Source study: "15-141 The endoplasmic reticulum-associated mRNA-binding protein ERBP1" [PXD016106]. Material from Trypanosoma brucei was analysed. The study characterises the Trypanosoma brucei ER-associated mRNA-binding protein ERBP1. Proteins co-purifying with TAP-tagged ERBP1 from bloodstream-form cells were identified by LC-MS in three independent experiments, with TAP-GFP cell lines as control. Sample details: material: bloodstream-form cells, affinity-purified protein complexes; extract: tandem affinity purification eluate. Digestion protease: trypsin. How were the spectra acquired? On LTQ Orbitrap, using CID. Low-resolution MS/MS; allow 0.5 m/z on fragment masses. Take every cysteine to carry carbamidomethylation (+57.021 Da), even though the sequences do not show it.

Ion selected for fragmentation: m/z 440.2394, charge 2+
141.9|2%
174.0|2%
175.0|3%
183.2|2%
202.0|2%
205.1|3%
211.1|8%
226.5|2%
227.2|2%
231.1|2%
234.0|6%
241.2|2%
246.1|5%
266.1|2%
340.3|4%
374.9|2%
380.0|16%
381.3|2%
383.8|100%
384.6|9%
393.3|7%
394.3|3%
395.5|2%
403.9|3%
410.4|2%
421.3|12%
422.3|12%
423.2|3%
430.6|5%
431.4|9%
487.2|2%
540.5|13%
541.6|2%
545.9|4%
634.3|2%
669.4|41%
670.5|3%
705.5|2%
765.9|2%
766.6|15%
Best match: LPEFFAR - very strong
Formula: C43H62N10O10; Calculated monoisotopic mass: 878.4650 Da; Precursor mass error: -0.9 ppm; Bonds covered: 6 of 6; Source protein: NOT1 (Tb10.70.6450, Q38C90); Protein's organism: Trypanosoma brucei; Observed mass: 878.464 Da; Order not shown by the fragments: none
Identified fragments:
| m/z | ion |
|---|---|
| 175.0 | y1 |
| 183.2 | a2 |
| 211.1 | b2 |
| 246.1 | y2 |
| 340.3 | b3 |
| 383.8 | y6++ |
| 393.3 | y3 |
| 431.4 | parent-H2O++ |
| 487.2 | b4 |
| 540.5 | y4 |
| 541.6 | y4 M+1 |
| 634.3 | b5 |
| 669.4 | y5 |
| 670.5 | y5 M+1 |
| 705.5 | b6 |
| 766.6 | y6 |